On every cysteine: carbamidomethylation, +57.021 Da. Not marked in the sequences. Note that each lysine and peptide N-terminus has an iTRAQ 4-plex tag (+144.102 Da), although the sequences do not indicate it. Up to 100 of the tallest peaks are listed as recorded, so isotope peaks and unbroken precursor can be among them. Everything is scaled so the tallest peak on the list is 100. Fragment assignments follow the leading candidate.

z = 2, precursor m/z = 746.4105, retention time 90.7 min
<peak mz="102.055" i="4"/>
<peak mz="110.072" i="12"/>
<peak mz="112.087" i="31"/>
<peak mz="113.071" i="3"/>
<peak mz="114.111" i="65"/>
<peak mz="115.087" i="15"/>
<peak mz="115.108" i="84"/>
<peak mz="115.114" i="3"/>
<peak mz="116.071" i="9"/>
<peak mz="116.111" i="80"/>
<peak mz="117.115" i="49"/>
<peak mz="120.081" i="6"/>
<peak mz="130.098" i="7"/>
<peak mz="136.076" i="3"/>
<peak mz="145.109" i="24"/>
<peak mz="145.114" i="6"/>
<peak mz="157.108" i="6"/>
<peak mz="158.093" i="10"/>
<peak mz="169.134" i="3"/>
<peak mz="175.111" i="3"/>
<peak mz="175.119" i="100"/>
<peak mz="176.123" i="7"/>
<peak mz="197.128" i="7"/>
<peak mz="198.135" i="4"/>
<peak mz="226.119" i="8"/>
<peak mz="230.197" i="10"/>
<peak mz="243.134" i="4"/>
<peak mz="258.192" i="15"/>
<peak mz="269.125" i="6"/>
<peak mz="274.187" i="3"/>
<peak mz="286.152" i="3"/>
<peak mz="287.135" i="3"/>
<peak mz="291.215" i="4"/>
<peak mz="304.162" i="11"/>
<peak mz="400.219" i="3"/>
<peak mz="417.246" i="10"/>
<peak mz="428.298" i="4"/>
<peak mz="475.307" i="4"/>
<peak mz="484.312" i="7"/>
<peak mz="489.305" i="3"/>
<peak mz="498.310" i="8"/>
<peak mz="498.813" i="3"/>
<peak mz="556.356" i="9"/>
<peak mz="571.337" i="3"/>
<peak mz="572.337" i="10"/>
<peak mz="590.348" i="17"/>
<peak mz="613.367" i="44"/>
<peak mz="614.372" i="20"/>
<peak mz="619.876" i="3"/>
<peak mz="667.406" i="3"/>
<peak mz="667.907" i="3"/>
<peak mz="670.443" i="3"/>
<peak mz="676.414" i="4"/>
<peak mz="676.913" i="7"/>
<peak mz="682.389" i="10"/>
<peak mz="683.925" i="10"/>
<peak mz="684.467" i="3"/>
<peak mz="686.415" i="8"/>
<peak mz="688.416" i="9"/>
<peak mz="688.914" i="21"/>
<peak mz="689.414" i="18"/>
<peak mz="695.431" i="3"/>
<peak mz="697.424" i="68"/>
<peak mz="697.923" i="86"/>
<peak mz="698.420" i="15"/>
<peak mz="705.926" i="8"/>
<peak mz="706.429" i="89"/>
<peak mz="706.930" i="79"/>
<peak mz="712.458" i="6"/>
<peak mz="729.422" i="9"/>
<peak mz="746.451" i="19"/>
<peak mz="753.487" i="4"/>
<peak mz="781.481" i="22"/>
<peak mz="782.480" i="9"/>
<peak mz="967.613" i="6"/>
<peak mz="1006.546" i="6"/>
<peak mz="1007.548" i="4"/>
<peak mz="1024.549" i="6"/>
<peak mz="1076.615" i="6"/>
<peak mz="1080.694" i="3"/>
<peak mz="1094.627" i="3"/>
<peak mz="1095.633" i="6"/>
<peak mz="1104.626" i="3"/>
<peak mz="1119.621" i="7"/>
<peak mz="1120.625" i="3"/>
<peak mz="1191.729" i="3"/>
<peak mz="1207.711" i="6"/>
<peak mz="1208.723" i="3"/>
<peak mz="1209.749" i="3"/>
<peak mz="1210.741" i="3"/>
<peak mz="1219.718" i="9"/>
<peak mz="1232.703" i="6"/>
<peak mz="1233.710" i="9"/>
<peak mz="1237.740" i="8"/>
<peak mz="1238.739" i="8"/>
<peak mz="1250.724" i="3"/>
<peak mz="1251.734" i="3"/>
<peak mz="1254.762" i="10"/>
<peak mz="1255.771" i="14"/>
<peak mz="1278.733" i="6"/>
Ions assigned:
- 175.119: y1 +R
- 304.162: y2 +E
- 417.246: y3 +L
- 613.367: y5 +PV
- 258.192: b1 +L
- 428.298: b3 +LG
- 556.356: b4 +Q
- 712.458: b5 +R
- 157.108: y1-H2O
- 158.093: y1-NH3
- 286.152: y2-H2O
- 287.135: y2-NH3
- 400.219: y3-NH3
- 682.389: y6-H3PO4
- 695.431: b5-NH3
- 781.481: b6-H3PO4
- 489.305: b8-H3PO4^2
- 1219.718: b10-H3PO4
- 230.197: a1
- 684.467: a5
- 697.424: p-H3PO4^2
- 102.055: E immonium
- 112.087: R-NH3 immonium
- 145.109: intact tag
- 114.111: reporter
- 115.108: reporter
- 115.114: reporter
- 116.111: reporter
- 117.115: reporter
- 176.123: y1 isotope
- 614.372: y5 isotope
- 697.923: p-H3PO4^2 isotope
- 698.420: p-H3PO4^2 2nd isotope
- 782.480: b6-H3PO4 isotope
Potential peptides:
  LLGQRS[+79.9663]PVLER, 99%
Elemental formula: C59[13C]3H111N19[15N]O20P
Theoretical neutral mass: 1490.8092 Da
Mass error: -1.9 ppm
Share of listed intensity explained: 59%
Species: Mus musculus
Observed mass: 1490.806 Da

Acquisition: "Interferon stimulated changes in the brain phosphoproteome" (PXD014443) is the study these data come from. This sample is of Mus musculus origin. The study asks how type I interferon (IFN-α) changes protein phosphorylation in the brain. Primary mouse microglia and astrocytes were treated with IFN-α for 0, 5, 15 and 30 min, and cerebella of transgenic GIFN39 mice with brain-targeted IFN-α production were compared with wild-type mice. Conditions were multiplexed with isobaric labels, and peptides were split into phospho-enriched and non-phosphorylated populations with HILIC fractionation. The sample: material: primary astrocytes; extract: singly phosphorylated peptides; fraction: 2. The sample was digested using trypsin. Instrument of acquisition: Q Exactive.